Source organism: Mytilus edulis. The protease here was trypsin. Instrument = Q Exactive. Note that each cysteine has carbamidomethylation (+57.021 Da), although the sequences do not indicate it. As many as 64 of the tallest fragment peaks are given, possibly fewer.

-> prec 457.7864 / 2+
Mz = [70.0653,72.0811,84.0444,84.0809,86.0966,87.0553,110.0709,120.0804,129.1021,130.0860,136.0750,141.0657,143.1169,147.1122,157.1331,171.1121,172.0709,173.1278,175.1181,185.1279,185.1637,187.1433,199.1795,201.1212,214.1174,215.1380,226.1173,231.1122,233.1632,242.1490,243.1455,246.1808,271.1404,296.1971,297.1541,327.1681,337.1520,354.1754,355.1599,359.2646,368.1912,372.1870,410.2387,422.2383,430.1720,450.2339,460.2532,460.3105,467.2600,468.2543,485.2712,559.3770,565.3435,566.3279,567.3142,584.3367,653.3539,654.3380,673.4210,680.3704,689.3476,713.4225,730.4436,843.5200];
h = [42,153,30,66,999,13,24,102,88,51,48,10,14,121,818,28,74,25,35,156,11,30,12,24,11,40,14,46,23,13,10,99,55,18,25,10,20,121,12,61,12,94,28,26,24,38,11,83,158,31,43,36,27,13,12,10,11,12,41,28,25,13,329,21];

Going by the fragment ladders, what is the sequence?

A neutral mass of 913.558 Da follows from the precursor at m/z 457.7864 with charge 2+.

Here is the y series, read from the C-terminus and starting from water plus a proton (19.018):
y1 147.1122: +128.0944 = K
y2 246.1808: +99.0686 = V
y3 359.2646: +113.0838 = L/I
y4 460.3105: +101.0459 = T
y5 559.3770: +99.0665 = V
y6 673.4210: +114.0440 = N
y7 730.4436: +57.0226 = G
y8 843.5200: +113.0764 = L/I
From the end of the y ladder to the whole peptide (MH+): 71.05 = A

b-ion ladder, read starting at the N-terminus, from a single proton (1.007):
b2 185.1279: +184.1206 = a gap, perhaps A + L/I
b3 242.1490: +57.0211 = G

The spectrum matches ALGNVTIVK, whose calculated mass is 913.560 Da. The mass differences alone cannot distinguish L from I.

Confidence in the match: 99%
Peak annotations: V immonium at 72.0811, K-NH3 immonium at 84.0809, L/I immonium at 86.0966, N immonium at 87.0553, y1-H2O at 129.1021, y1-NH3 at 130.0860, internal-LG-CO at 143.1169, y1 at 147.1122, a2 at 157.1331, internal-LG at 171.1121, internal-GN at 172.0709, internal-VT-CO at 173.1278, b2 at 185.1279, internal-TI-CO at 187.1433, internal-VT at 201.1212, internal-NV at 214.1174, internal-TI at 215.1380, b3 at 242.1490, y2 at 246.1808, internal-GNV at 271.1404, y3 at 359.2646, internal-GNVT at 372.1870, y4 at 460.3105, y5 at 559.3770, y6 at 673.4210, y7-NH3 at 713.4225, y7 at 730.4436, y8 at 843.5200